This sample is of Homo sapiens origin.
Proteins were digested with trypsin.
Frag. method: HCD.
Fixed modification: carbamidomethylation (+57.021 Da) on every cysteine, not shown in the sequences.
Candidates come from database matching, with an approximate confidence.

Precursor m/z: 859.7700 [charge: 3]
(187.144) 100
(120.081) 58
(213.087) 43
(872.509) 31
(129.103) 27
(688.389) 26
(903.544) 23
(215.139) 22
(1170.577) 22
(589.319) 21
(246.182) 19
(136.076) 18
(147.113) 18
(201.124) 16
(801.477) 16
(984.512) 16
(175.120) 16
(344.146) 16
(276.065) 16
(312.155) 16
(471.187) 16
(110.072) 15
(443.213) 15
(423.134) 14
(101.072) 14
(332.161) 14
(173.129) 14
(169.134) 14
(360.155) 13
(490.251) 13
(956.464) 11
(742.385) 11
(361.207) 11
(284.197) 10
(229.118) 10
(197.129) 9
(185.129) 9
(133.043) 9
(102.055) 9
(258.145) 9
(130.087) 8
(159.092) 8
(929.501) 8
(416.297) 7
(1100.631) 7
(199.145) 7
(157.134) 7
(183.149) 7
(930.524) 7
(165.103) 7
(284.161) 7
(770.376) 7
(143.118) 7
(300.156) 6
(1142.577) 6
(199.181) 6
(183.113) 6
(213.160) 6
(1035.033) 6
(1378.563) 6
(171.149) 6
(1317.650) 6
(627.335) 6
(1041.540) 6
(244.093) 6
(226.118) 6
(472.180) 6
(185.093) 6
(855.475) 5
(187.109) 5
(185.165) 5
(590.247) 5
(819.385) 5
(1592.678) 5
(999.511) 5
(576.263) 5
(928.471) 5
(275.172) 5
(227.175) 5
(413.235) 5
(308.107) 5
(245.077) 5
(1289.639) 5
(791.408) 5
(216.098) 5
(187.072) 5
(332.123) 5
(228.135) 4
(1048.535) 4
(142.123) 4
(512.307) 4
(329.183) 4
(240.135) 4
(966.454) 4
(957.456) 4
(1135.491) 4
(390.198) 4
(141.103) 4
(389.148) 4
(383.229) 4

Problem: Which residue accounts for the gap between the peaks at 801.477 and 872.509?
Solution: A gap of 71.032 fits alanine (A), residue mass 71.037.

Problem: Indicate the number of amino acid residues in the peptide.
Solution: Its length is 22 residues.

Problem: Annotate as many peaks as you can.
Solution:
| m/z | ion |
|---|---|
| 147.113 | y1 +K |
| 246.182 | y2 +V |
| 361.207 | y3 +D |
| 490.251 | y4 +E |
| 589.319 | y5 +V |
| 688.389 | y6 +V |
| 801.477 | y7 +I |
| 872.509 | y8 +A |
| 1100.631 | y10 +DI |
| 215.139 | b2 +TL |
| 329.183 | b3 +N |
| 742.385 | b6 +EQR |
| 855.475 | b7 +L |
| 984.512 | b8 +E |
| 1041.540 | b9 +G |
| 1170.577 | b10 +E |
| 1317.650 | b11 +F |
| 129.103 | y1-H2O |
| 130.087 | y1-NH3 |
| 197.129 | b2-H2O |
| 312.155 | b3-NH3 |
| 187.144 | a2 |
| 1142.577 | a10 |
| 157.134 | internal IA-CO |
| 171.149 | internal VV-CO |
| 185.129 | internal IA |
| 185.165 | internal IV-CO |
| 187.072 | internal EG |
| 199.145 | internal VV |
| 201.124 | internal DI-CO |
| 213.160 | internal IV |
| 216.098 | internal NE-CO |
| 228.135 | internal LN |
| 229.118 | internal DI |
| 244.093 | internal NE |
| 245.077 | internal ED |
| 276.065 | internal CD |
| 284.197 | internal AIV |
| 300.156 | internal LEG |
| 308.107 | internal FC |
| 344.146 | internal VED |
| 389.148 | internal CDI |
| 423.134 | internal FCD |
| 443.213 | internal VVED |
| 101.072 | Q immonium |
| 102.055 | E immonium |
| 120.081 | F immonium |
| 133.043 | C(cam) immonium |

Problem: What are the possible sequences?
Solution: TLNEQRLEGEFCDIAIVVEDVK (0.99)

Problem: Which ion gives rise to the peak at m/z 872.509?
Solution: What appears at m/z 872.509 is y8, namely the last 8 residues (AIVVEDVK), charge 1+.